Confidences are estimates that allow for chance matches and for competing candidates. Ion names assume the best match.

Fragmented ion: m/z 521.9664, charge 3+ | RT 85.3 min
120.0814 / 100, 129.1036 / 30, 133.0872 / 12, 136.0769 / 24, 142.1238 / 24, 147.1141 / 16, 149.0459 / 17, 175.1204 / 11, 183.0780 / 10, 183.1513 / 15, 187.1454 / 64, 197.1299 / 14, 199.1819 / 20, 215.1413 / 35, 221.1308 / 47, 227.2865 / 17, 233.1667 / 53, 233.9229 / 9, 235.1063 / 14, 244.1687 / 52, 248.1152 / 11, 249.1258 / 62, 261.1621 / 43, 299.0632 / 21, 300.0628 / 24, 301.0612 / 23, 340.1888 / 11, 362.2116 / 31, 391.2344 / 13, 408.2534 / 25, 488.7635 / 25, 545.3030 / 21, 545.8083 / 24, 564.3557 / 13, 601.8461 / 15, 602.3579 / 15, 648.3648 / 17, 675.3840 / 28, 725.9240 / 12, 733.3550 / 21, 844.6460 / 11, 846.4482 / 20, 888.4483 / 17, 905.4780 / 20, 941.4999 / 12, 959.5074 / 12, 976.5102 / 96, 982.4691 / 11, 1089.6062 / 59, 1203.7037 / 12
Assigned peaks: 120.0814 Imm-F, 129.1036 y1-H2O, 147.1141 y1, 187.1454 a2, 197.1299 b2-H2O, 215.1413 b2, 221.1308 int(TF-CO), 233.1667 int(FL-CO), 244.1687 y2, 249.1258 int(TF), 261.1621 int(FL), 362.2116 b3, 391.2344 y3, 488.7635 y8++, 545.3030 y9++, 545.8083 y9++ isotope, 601.8461 y10++, 648.3648 y5, 675.3840 y11++, 888.4483 y7-NH3, 905.4780 y7, 959.5074 y8-NH3, 976.5102 y8, 1089.6062 y9
ID: ITFLIAQEKEFPK (prob. 99%)
Formula: C75H118N16O20 | Precursor mass error: +4.2 ppm | Bonds covered: 9 of 12 | From protein: Acetyl-CoA carboxylase 2 (ACACB, O00763) | Observed mass: 1562.877 Da | Order not fixed by the main ion series: I1-T2, Q7-E8, K9-E10

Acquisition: The analysed material came from Homo sapiens. Sample details: material: RNA pull-down eluate; treatment: bait: biotinylated sense HILPS RNA. Enzyme: trypsin. Spectra from Q Exactive, fragmentation method HCD.